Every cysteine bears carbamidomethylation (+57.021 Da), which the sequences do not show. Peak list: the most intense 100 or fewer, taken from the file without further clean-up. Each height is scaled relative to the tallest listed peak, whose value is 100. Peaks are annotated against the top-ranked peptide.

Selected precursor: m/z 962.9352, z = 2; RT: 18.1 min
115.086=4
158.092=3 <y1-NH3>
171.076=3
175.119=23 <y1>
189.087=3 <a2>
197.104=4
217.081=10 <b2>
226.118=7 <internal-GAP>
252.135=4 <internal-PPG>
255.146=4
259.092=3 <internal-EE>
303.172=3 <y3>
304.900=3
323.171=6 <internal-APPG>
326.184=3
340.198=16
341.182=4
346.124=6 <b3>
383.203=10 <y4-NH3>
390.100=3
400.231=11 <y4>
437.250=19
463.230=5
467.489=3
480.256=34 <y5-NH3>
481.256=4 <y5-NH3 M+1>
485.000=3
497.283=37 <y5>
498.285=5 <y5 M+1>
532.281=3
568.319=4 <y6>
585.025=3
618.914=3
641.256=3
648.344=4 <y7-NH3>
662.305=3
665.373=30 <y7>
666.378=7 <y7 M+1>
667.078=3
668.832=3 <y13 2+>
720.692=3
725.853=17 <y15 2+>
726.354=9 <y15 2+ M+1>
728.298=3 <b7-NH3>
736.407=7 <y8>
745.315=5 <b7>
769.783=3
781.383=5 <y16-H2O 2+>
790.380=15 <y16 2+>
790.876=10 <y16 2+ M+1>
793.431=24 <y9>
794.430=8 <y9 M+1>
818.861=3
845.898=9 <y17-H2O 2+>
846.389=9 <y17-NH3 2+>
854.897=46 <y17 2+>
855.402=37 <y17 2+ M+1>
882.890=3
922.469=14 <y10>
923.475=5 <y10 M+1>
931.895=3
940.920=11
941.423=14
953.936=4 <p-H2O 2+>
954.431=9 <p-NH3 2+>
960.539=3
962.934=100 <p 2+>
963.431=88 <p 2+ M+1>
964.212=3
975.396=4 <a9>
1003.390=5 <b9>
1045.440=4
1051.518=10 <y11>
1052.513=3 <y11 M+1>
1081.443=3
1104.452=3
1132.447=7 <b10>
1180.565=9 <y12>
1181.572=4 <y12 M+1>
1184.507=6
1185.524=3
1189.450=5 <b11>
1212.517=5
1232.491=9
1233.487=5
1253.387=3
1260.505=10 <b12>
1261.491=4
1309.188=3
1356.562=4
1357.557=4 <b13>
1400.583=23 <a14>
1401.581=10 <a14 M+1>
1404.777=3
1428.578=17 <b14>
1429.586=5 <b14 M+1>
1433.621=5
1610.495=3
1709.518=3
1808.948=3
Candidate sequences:
#1 TDEEGGREEEGAPAPPGAR - near certain, 99%
Elemental formula: C77H121N25O33
Monoisotopic mass: 1923.8559 Da
Share of listed intensity explained: 79%
Bond coverage: 15 of 18
Neutral mass: 1923.856 Da
Order not fixed by the main ion series: T1-D2, G17-A18

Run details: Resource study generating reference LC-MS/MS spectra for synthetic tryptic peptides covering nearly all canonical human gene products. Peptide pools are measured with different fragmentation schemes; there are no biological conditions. The sample: run type: standard. Fragment ions were generated by HCD. Origin: chemical peptide synthesis.